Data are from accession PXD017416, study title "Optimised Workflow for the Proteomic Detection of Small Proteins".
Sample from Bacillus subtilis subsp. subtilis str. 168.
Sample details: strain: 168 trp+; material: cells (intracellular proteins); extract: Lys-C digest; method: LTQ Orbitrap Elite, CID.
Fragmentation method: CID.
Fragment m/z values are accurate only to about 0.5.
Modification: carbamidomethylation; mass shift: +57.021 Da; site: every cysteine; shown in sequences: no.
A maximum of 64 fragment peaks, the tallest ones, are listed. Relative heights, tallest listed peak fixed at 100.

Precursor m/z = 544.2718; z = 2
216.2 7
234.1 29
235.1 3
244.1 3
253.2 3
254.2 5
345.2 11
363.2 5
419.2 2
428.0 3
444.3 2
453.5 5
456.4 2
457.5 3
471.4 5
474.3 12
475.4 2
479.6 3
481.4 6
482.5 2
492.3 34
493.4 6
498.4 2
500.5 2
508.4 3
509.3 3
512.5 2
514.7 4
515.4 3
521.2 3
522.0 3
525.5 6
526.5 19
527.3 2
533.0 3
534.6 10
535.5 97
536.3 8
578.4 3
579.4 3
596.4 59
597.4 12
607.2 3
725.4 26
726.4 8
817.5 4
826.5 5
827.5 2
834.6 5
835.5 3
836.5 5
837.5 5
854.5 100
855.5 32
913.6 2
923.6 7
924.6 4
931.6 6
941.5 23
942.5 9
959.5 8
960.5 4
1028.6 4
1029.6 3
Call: RPNIDEESK (99%)
Modifications: none
Error: -1.4 ppm
Explained intensity: 76%
Cleavages seen: 7 of 8
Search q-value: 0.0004
Protein: Small ribosomal subunit protein bS6 (rpsF, P21468)
Organism: Bacillus subtilis
Observed mass: 1086.529 Da
Specificity: one end was not made by the enzyme
Order taken from the database: N3-I4
Identified fragments:
y(2)	234.1
y(3)	363.2
y(4)	492.3
y(5)	607.2
y(8)	931.6
b(2)	254.2
b(4)	481.4
b(5)	596.4
b(6)	725.4
b(7)	854.5
b(8)	941.5
y(2)-H2O	216.2
y(3)-H2O	345.2
y(4)-H2O	474.3
b(5)-H2O	578.4
b(5)-NH3	579.4
b(7)-H2O	836.5
a(7)	826.5
p-H2O++	535.5
y(4)-H2O 13C	475.4
b(4) 13C	482.5
y(4) 13C	493.4
b(5) 13C	597.4
b(6) 13C	726.4
b(7) 13C	855.5
b(8) 13C	942.5